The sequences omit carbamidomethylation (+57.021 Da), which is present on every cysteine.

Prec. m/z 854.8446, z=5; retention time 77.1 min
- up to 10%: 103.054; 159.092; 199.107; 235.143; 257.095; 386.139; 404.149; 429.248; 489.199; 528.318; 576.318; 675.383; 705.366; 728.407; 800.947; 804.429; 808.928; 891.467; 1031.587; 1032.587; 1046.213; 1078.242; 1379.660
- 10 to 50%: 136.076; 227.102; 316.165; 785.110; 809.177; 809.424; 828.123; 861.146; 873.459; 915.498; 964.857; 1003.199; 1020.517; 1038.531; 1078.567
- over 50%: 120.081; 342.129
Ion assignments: 728.407 -> y19+++, 785.110 -> y21+++ +GL, 828.123 -> y22+++ +E, 861.146 -> y23+++ +V, 915.498 -> y24+++ +Y, 528.318 -> b5+, 675.383 -> b6+ +F, 804.429 -> b7+ +E, 891.467 -> b8+ +S, 1038.531 -> b9+ +F, 1379.660 -> b12+ +PED, 1020.517 -> b9-H2O+, 199.107 -> internal-PE-CO, 227.102 -> internal-PE, 316.165 -> internal-PFA, 342.129 -> internal-PED, 429.248 -> internal-PFAL, 489.199 -> internal-FPED, 576.318 -> internal-PFALF, 120.081 -> Imm-F, 136.076 -> Imm-Y
Proposed peptide: VPFALFESFPEDFYVEGLPEGVPFRRPSTFGIPRLEK
Est. probability: 90%
Modifications: none
Precursor error: -1.7 ppm
Explained intensity: 71%
Protein: General transcription factor II-I (GTF2I, P78347)
Location: 757-793
Organism: Homo sapiens
Measured neutral mass: 4269.187 Da

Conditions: The origin of the sample is Homo sapiens. Conditions of this sample: material: cells; method: Q Exactive LC-MS/MS. How were the ions fragmented? By HCD.